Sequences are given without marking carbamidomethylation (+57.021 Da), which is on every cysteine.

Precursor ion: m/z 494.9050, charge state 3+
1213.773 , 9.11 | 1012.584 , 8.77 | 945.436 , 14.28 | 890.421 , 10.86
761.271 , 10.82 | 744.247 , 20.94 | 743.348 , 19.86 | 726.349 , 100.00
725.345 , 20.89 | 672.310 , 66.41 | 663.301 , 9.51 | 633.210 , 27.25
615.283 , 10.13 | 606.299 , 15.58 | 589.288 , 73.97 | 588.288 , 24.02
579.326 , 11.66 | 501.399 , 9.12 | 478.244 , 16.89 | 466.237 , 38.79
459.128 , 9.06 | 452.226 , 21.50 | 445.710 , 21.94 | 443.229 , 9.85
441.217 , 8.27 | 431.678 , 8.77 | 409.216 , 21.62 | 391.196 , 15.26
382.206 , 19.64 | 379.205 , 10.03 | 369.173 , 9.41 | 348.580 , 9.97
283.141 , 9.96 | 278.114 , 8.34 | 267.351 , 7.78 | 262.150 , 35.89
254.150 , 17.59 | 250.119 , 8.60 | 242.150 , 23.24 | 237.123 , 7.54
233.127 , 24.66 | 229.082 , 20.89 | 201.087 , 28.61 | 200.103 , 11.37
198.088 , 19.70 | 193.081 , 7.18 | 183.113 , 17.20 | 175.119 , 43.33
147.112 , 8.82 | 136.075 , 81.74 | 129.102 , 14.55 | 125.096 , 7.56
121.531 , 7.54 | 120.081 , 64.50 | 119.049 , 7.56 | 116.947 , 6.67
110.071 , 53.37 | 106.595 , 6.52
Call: LNYFTTAGYNYR (prob. 0.99)
Precursor error: -0.5 ppm; Explained intensity: 27%; Protein match: Outer membrane receptor for ferrienterochelin and colicins (SAMN05444388_102341, A0A1M5J1B1); Location: 266-277; Neutral mass: 1481.693 Da; Order taken from the database: L1-Y3, N10-Y11
Identified fragments: 120.081: imm(F), 136.075: imm(Y), 175.119: y1+, 391.196: b3+, 452.226: y3+, 615.283: y4+, 672.310: y5+, 743.348: y6+, 945.436: y8+

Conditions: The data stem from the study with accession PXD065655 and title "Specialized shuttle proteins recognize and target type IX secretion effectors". Species: Flavobacterium johnsoniae. Experimental condition: strain: CJ1827 (streptomycin-resistant derivative of ATCC 17061); material: cell lysate; medium: Casitone Yeast Extract (CYE); extract: anti-GFP co-immunoprecipitation after DSSO cross-linking. Protease used: trypsin. Run on Q Exactive Plus. Charge deconvolution was applied to those fragments whose charge was readable.